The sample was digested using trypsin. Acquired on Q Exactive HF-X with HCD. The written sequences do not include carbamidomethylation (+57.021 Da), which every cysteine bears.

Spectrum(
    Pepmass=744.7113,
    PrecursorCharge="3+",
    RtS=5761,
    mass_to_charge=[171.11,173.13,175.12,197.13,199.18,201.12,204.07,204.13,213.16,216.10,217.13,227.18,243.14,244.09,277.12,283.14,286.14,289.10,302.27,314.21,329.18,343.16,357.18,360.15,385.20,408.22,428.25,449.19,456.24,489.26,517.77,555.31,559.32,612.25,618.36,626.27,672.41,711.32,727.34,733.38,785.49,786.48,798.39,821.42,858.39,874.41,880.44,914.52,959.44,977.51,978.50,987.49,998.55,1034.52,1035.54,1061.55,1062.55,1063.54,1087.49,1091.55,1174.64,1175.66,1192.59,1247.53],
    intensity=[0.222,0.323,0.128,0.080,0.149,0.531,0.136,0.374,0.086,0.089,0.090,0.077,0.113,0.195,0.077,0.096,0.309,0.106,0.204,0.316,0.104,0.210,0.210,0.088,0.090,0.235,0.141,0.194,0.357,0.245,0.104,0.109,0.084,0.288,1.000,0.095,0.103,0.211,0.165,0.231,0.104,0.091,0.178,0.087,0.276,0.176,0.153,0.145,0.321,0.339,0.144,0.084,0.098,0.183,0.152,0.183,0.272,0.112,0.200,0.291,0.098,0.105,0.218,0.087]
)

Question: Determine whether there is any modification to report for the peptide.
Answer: No, there is none to report.

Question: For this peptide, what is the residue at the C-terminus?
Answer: Lysine (K)

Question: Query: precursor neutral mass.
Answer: A neutral mass of 2231.112 Da follows from (m/z − 1.00728) × 3.

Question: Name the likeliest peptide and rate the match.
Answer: AVDGLVGADIETGGPFDPLGFGK (0.99)

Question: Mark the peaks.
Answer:
- y2+, 204.13
- y4+, 408.22
- y6+, 618.36
- y7+, 733.38
- y9+, 977.51
- y9++, 489.26
- y10+, 1034.52
- y10++, 517.77
- y11+, 1091.55
- y12+, 1192.59
- b2+, 171.11
- b3+, 286.14
- b4+, 343.16
- b5+, 456.24
- b6+, 555.31
- b9+, 798.39
- y18-NH3++, 880.44
- a5+, 428.25
- int. TGG, 216.10
- int. GAD, 244.09
- int. GADI, 357.18
- int. PFD, 360.15
- int. VDGL, 385.20

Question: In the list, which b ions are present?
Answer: b2, b3, b4, b5, b6 and b9.